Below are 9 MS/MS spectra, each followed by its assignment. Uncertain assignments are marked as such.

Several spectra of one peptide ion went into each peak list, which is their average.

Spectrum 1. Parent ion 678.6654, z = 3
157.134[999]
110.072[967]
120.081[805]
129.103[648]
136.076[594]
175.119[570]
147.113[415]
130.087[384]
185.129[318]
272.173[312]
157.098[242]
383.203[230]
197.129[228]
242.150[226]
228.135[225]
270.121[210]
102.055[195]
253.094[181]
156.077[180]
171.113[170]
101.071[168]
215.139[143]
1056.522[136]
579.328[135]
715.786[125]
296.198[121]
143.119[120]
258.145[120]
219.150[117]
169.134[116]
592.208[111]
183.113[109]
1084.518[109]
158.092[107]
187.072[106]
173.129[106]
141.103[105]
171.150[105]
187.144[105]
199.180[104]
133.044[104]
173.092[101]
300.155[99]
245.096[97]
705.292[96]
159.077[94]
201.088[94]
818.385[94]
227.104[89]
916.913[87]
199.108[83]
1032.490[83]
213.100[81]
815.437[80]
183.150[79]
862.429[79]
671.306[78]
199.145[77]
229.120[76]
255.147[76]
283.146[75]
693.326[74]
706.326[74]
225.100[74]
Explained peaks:
Imm-H: 110.072
y1: 175.119
Imm-E: 102.055
b5: 592.208
y1-NH3: 158.092
Imm-C(cam): 133.044
b2: 245.096
b6: 705.292
b7: 818.385
y9: 1032.490
y7: 815.437
Assignment: PM(ox)SMELLLAGC(cam)TTTVTHR, likely; else PMSM(ox)ELLLAGC(cam)TTTVTHR, unlikely
Positional isomers that this scan does not fully resolve.
Protein's organism: Escherichia coli

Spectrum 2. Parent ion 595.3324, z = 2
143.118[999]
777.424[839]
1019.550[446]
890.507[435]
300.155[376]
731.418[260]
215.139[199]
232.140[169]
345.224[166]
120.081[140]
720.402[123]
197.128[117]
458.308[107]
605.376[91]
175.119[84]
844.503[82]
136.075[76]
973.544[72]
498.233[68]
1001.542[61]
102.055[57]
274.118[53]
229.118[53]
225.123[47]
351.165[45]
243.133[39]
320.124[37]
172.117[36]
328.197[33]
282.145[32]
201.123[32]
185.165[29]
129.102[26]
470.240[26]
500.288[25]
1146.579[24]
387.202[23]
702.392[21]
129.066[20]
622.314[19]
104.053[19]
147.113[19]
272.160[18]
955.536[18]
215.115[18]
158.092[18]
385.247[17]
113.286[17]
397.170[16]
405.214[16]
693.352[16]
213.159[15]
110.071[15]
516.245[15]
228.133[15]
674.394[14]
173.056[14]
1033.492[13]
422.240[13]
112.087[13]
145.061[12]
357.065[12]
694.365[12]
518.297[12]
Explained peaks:
a2: 143.118
y7: 777.424
y9: 1019.550
y8: 890.507
b3: 300.155
EI-CO internal: 215.139
y2: 232.140
y3: 345.224
Imm-F: 120.081
y6: 720.402
y4: 458.308
y5: 605.376
y1: 175.119
y9-H2O: 1001.542
Imm-E: 102.055
VE internal: 229.118
EI-H2O internal: 225.123
EI internal: 243.133
GS(fo)F internal: 320.124
y3-NH3: 328.197
b3-H2O: 282.145
VE-CO internal: 201.123
y6-H2O: 702.392
a3: 272.160
y2-NH3: 215.115
y1-NH3: 158.092
GS(fo) internal: 173.056
Imm-R-NH3: 112.087
GS(fo)-CO internal: 145.061
Assignment: AVEIGS(fo)FLLGR, confident
Protein's organism: Escherichia coli
Order not shown by the fragments: A1-V2

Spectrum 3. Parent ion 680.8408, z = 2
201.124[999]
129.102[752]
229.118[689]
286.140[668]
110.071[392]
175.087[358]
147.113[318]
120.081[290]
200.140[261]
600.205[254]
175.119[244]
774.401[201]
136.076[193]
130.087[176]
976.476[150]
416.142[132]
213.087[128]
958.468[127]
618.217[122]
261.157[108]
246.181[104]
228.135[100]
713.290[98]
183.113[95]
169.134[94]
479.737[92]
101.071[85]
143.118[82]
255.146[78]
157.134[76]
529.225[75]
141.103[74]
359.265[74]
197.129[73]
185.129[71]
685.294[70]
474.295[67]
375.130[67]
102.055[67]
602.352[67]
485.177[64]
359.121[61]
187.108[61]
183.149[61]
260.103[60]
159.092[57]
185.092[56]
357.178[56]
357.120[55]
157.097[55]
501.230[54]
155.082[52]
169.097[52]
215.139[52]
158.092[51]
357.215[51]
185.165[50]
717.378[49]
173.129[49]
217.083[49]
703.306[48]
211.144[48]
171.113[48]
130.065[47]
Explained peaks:
a2: 201.124
y1-H2O: 129.102
b2: 229.118
b3: 286.140
y1: 147.113
y7: 774.401
y1-NH3: 130.087
y8: 976.476
GDQD internal: 416.142
y8-H2O: 958.468
y2: 246.181
y8-H2O 2+: 479.737
Imm-Q: 101.071
LG-CO internal: 143.118
y3: 359.265
y4: 474.295
W(ox)GD internal: 375.130
y5: 602.352
DQD internal: 359.121
W(ox)G internal: 260.103
Imm-W: 159.092
QDL internal: 357.178
GV internal: 157.097
y6: 717.378
LG internal: 171.113
Assignment: DLGVW(ox)GDQDLVK, confident
Protein's organism: Escherichia coli
Order not shown by the fragments: D1-L2

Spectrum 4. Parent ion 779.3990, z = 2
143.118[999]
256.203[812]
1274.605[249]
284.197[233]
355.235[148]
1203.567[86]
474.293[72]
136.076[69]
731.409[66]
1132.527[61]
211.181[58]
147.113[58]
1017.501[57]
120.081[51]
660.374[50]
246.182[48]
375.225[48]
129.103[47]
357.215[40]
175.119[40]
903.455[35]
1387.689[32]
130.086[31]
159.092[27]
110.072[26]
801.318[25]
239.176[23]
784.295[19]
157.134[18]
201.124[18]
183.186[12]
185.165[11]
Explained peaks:
a1: 143.118
a2: 256.203
y12: 1274.605
b2: 284.197
b3: 355.235
y11: 1203.567
y4: 474.293
y6: 731.409
y10: 1132.527
y1: 147.113
y9: 1017.501
y5: 660.374
y2: 246.182
y3: 375.225
y1-H2O: 129.103
y3-H2O: 357.215
y8: 903.455
y13: 1387.689
y1-NH3: 130.086
Imm-W: 159.092
Assignment: (cam)-IIAADNGDAWVEVK, confident
Protein's organism: Escherichia coli
Order not shown by the fragments: G7-D8

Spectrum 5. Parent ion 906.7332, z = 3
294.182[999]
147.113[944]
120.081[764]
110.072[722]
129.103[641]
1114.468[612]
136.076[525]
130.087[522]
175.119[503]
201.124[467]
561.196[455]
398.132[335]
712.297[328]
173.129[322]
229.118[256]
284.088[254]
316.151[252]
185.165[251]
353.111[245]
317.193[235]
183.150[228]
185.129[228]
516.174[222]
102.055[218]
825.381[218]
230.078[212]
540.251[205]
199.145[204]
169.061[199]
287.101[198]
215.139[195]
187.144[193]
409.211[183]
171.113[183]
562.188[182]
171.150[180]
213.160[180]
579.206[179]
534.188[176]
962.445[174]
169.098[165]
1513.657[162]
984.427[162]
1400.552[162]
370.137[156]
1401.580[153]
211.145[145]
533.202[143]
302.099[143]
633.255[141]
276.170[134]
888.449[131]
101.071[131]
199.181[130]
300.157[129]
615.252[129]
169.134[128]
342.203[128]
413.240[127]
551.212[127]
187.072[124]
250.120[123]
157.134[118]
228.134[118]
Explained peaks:
y2: 294.182
y1: 147.113
Imm-F: 120.081
Imm-H: 110.072
y1-H2O: 129.103
b10: 1114.468
Imm-Y: 136.076
y1-NH3: 130.087
LS internal: 201.124
b5-H2O: 561.196
b4-H2O: 398.132
y6: 712.297
LS-CO internal: 173.129
b3-H2O: 284.088
VL-CO internal: 185.165
a1: 102.055
y7: 825.381
DN internal: 230.078
y4: 540.251
VV internal: 199.145
b2-H2O: 169.061
GDN internal: 287.101
y3: 409.211
LG internal: 171.113
VV-CO internal: 171.150
VL internal: 213.160
b5: 579.206
y8: 962.445
b3: 302.099
y2-H2O: 276.170
a5: 551.212
b2: 187.072
Assignment: EGDNYVVLSDILGDEDHLGDMDFK and a sodium ion in place of a proton (+21.982 Da), position not fixed by the fragments, probable
Protein's organism: Escherichia coli

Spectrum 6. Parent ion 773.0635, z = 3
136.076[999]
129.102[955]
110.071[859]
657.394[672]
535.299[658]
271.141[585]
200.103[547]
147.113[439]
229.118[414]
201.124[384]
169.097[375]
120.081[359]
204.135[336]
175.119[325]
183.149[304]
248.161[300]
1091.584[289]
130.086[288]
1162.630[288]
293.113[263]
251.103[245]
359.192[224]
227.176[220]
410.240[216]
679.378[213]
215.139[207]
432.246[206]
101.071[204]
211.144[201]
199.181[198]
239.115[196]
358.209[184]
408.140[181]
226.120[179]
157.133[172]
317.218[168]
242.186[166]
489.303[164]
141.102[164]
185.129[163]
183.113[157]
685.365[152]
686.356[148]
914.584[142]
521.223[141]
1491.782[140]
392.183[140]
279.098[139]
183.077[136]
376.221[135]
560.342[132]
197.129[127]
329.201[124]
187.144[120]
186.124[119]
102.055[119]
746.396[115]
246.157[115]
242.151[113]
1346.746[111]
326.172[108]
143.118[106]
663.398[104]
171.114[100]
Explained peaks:
Imm-Y: 136.076
y1-H2O: 129.102
y6: 657.394
y1: 147.113
b2: 229.118
a2: 201.124
Imm-F: 120.081
y2: 248.161
y1-NH3: 130.086
y3-NH3: 359.192
PALQ internal: 410.240
Imm-Q: 101.071
y3-H2O: 358.209
DYE internal: 408.140
y4: 489.303
b4: 521.223
y14-CH4SO: 1491.782
b3: 392.183
y3: 376.221
y5: 560.342
y6 2+: 329.201
Imm-E: 102.055
Assignment: LDYELKPM(ox)DFSGIIPALQTK, carrying a sodium ion in place of a proton (+21.982 Da) at an undetermined site, probable
Protein's organism: Escherichia coli

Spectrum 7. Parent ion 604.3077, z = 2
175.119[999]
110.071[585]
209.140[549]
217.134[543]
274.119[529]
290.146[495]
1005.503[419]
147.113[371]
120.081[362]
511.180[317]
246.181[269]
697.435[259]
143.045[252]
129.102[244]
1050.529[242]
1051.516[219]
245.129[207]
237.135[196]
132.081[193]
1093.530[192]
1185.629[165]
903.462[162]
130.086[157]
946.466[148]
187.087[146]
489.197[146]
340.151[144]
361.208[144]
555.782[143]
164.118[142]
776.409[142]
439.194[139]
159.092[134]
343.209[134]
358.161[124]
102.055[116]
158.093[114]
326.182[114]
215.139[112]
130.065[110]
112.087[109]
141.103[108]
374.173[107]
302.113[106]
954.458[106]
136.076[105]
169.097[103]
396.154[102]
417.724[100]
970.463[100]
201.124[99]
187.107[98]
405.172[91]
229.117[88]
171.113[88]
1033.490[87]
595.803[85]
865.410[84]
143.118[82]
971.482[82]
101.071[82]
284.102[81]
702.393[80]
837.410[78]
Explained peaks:
y1: 175.119
a2: 217.134
a9: 1005.503
Imm-F: 120.081
b4: 511.180
y6: 697.435
b2: 245.129
y9-NH3: 1093.530
y8-NH3: 946.466
y9 2+: 555.782
y3: 343.209
Imm-E: 102.055
y1-NH3: 158.093
y3-NH3: 326.182
Imm-R-NH3: 112.087
b3: 374.173
y7 2+: 417.724
b9: 1033.490
b7: 865.410
Imm-Q: 101.071
a7: 837.410
Assignment: PFEDLIQPAR and a sodium ion in place of a proton (+21.982 Da), position not fixed by the fragments, confident
Protein's organism: Escherichia coli

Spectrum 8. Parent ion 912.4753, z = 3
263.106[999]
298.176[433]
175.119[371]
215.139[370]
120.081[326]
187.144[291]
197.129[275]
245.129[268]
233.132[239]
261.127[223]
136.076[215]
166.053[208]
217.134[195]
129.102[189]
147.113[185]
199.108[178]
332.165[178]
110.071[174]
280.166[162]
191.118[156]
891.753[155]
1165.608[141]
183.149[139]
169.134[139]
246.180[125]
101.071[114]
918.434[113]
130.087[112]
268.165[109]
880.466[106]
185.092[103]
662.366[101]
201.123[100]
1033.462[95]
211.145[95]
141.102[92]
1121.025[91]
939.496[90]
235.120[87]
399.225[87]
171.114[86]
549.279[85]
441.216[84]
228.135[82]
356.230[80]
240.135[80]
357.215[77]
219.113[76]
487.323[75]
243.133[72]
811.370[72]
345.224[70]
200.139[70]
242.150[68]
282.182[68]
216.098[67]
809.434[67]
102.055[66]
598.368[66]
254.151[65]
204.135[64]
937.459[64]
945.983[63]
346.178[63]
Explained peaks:
b3-H2O: 298.176
b2: 215.139
Imm-F: 120.081
a2: 187.144
b2-H2O: 197.129
y1-H2O: 129.102
y1: 147.113
y2: 246.180
Imm-Q: 101.071
y1-NH3: 130.087
y3-H2O: 356.230
APA internal: 240.135
y3-NH3: 357.215
y4: 487.323
PAL internal: 282.182
Imm-E: 102.055
y17-NH3 2+: 937.459
y17 2+: 945.983
TPF internal: 346.178
Assignment: LTTLTPFAPALTDEQAAEQVEIQVK and a sodium ion in place of a proton (+21.982 Da), position not fixed by the fragments, possible

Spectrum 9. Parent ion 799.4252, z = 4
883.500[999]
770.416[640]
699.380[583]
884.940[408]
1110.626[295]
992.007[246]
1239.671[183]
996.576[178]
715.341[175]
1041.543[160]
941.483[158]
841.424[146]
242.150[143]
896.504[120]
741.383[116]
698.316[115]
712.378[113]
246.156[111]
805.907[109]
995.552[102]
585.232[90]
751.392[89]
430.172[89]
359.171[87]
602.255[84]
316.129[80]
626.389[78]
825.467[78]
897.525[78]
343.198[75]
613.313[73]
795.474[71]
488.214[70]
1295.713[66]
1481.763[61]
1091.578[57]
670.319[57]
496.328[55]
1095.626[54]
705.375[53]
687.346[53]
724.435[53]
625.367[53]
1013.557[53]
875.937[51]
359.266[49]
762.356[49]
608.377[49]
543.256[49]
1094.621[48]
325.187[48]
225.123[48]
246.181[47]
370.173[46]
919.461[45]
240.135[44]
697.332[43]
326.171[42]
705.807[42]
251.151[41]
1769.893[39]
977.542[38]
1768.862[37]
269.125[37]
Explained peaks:
y16 2+: 884.940
y18 2+: 992.007
y19 2+: 1041.543
y17 2+: 941.483
y15 2+: 841.424
b2: 242.150
y13 2+: 741.383
y14 2+: 805.907
b6: 626.389
b3: 343.198
y7: 795.474
y13: 1481.763
y4: 496.328
y6: 724.435
y5: 625.367
y16-H2O 2+: 875.937
y3: 359.266
b6-H2O: 608.377
b3-H2O: 325.187
b2-NH3: 225.123
y2: 246.181
b3-NH3: 326.171
y16 13C: 1769.893
y16: 1768.862
Assignment: LQTLGLTQ(deam)GTVVTISAEGEDEQKAVEHLVK, confident
Protein's organism: Escherichia coli
Order not shown by the fragments: L1-Q2, L4-L6, T7-V11, G18-K23, V29-K30

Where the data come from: The sample analysed here came from Escherichia coli. Fragmentation: HCD.